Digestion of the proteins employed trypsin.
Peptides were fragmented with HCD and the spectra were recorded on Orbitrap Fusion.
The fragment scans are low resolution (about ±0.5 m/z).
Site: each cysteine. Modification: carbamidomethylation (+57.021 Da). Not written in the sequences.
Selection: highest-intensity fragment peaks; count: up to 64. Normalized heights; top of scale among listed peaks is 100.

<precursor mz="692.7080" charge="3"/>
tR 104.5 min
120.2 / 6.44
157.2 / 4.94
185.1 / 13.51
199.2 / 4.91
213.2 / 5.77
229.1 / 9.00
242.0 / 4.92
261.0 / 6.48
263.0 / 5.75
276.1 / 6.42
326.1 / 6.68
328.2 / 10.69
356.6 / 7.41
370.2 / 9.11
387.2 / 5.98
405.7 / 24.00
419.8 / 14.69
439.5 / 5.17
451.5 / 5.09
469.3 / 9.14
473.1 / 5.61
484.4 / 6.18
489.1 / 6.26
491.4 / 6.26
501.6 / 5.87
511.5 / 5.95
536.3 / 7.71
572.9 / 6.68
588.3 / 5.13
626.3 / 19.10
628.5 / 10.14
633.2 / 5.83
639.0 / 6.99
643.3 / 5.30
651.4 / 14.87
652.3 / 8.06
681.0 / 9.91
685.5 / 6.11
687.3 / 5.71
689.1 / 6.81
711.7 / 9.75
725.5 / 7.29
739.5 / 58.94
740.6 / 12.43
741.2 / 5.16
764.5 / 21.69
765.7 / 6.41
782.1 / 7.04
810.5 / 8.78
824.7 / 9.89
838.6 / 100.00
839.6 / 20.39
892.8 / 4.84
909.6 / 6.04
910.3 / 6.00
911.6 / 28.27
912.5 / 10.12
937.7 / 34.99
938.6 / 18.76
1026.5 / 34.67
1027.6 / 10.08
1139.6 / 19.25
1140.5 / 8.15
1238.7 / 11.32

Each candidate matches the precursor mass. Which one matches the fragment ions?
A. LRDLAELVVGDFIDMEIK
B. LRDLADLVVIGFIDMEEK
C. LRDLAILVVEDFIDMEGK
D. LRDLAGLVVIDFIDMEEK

Best fit: D
How many b and y ions match? 3 for A, 8 for B, 2 for C and 18 for D.

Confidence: confident, 99%
Peak annotations:
immonium F	120.2
y2	276.1
b7^2+	370.2
y3-H2O	387.2
b8^2+	419.8
b9^2+	469.3
y4	536.3
b6	626.3
y5	651.4
y5 iso1	652.3
b7	739.5
b7 iso1	740.6
y6	764.5
y6 iso1	765.7
a8	810.5
b8	838.6
b8 iso1	839.6
y7	911.6
y7 iso1	912.5
b9	937.7
b9 iso1	938.6
y8	1026.5
y8 iso1	1027.6
y9	1139.6
y9 iso1	1140.5
y10	1238.7